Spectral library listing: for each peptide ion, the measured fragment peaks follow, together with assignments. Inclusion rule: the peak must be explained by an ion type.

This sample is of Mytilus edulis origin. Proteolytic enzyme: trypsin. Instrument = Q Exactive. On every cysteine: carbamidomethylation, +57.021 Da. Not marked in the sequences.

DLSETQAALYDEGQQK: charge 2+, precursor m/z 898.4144
129.101 = 34.8 y1-H2O
130.085 = 6.5 y1-NH3
136.075 = 12.1 imm Y
147.112 = 13.3 y1
201.123 = 100.0 a2
229.117 = 43.7 b2
257.158 = 9.5 y2-H2O
258.143 = 29.7 y2-NH3
275.167 = 7.4 y2
298.138 = 39.1 b3-H2O
300.119 = 16.0 int(SET-H2O)
301.150 = 8.9 int(TQA)
316.150 = 11.1 b3
318.129 = 9.8 int(SET)
385.217 = 11.3 y3-H2O
386.203 = 14.9 y3-NH3
403.227 = 30.7 y3
427.181 = 15.4 b4-H2O
446.182 = 9.0 int(SETQ)
460.249 = 47.3 y4
482.223 = 9.0 y8-NH3 2+
589.288 = 47.0 y5
704.320 = 57.0 y6
867.382 = 76.4 y7
980.458 = 77.1 y8
1051.498 = 73.3 y9
1122.523 = 58.4 y10
1233.589 = 18.2 y11-NH3
1351.614 = 25.6 y12
Confidence: 90%

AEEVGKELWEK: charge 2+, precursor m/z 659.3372
102.055 = 36.7 imm E
129.102 = 71.9 y1-H2O
130.086 = 36.0 y1-NH3
147.113 = 60.3 y1
157.097 = 4.3 int(VG)
159.091 = 27.9 imm W
173.092 = 69.0 a2
186.123 = 12.7 int(GK)
201.086 = 100.0 b2
201.123 = 12.7 int(EV-CO)
215.138 = 4.3 int(EL-CO)
229.117 = 4.0 int(EV)
231.097 = 3.0 int(EE-CO)
243.132 = 2.8 int(EL)
258.144 = 32.1 y2-H2O
259.091 = 10.1 int(EE)
276.155 = 21.6 y2
300.170 = 3.2 int(LW)
330.128 = 47.9 b3
428.249 = 2.9 int(GKEL)
445.241 = 3.3 y7 2+
462.233 = 21.4 y3
494.773 = 9.9 y8 2+
550.290 = 14.3 y9-H2O 2+
559.294 = 5.2 y9 2+
575.316 = 18.5 y4
623.820 = 4.6 y10 2+
704.358 = 21.2 y5
832.448 = 12.3 y6
856.431 = 9.3 b8
872.451 = 3.4 y7-NH3
889.477 = 63.2 y7
988.540 = 29.6 y8
1042.515 = 3.7 b9
1117.587 = 23.0 y9
1171.557 = 3.5 b10
Confidence: 99%

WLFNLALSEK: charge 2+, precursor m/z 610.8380
86.097 = 100.0 imm L/I
102.055 = 16.3 imm E
120.081 = 66.1 imm F
129.102 = 41.6 y1-H2O
130.086 = 14.8 y1-NH3
147.112 = 29.9 y1
159.091 = 77.8 imm W
173.128 = 15.8 int(LS-CO)
183.113 = 3.9 int(LS-H2O)
185.127 = 4.8 int(LA)
201.123 = 14.8 int(LS)
228.133 = 12.5 int(NL)
258.143 = 4.5 y2-H2O
262.119 = 15.8 int(FN)
272.175 = 90.9 a2
276.155 = 5.2 y2
299.171 = 6.7 int(NLA)
300.170 = 22.4 b2
363.186 = 26.2 y3
375.200 = 17.4 int(LFN)
446.235 = 5.7 int(FNLA)
476.271 = 16.2 y4
547.305 = 18.9 y5
660.391 = 14.7 y6
774.430 = 16.3 y7
921.504 = 65.3 y8
1034.577 = 22.4 y9
Confidence: 99%

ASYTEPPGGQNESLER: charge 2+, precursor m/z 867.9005
136.075 = 17.7 imm Y
159.076 = 1.6 b2
175.118 = 4.2 y1
203.102 = 1.1 int(TE-CO)
213.085 = 1.6 int(TE-H2O)
231.096 = 6.3 int(TE)
237.123 = 1.3 int(YT-CO)
247.107 = 6.8 int(YT-H2O)
265.117 = 1.8 int(YT)
304.127 = 5.2 b3-H2O
304.159 = 1.5 y2
322.139 = 1.2 b3
405.175 = 7.4 b4-H2O
423.186 = 3.5 b4
504.278 = 7.2 y4
534.216 = 5.0 b5-H2O
543.760 = 21.4 y10 2+
592.286 = 65.6 y11 2+
747.360 = 4.2 y6
932.436 = 5.2 y8
989.461 = 15.6 y9
1086.513 = 32.3 y10
1165.558 = 8.5 y11-H2O
1166.540 = 10.1 y11-NH3
1183.565 = 100.0 y11
1294.602 = 3.8 y12-H2O
1295.583 = 1.3 y12-NH3
1312.609 = 6.0 y12
1413.646 = 1.9 y13
Confidence: 99%

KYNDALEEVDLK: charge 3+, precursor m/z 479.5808
102.055 = 38.9 imm E
129.102 = 100.0 y1-H2O
130.086 = 47.0 y1-NH3
136.075 = 33.9 imm Y
147.112 = 68.8 y1
242.185 = 9.7 y2-H2O
260.196 = 81.4 y2
301.114 = 24.4 int(NDA)
326.133 = 15.5 int(EVD-H2O)
344.144 = 11.6 int(EVD)
375.223 = 33.8 y3
388.195 = 5.7 b3-H2O
393.140 = 12.5 int(YND)
406.208 = 19.2 b3
464.176 = 5.9 int(YNDA)
473.187 = 4.6 int(EEVD)
474.291 = 28.2 y4
503.219 = 13.6 b4-H2O
521.234 = 67.7 b4
564.273 = 11.5 a5
575.243 = 22.6 b5-NH3
585.320 = 17.7 y5-H2O
592.272 = 53.5 b5
603.335 = 41.6 y5
637.305 = 30.9 b11-NH3 2+
705.356 = 16.5 b6
714.363 = 15.7 y6-H2O
732.375 = 58.0 y6
845.460 = 4.6 y7
Confidence: 99%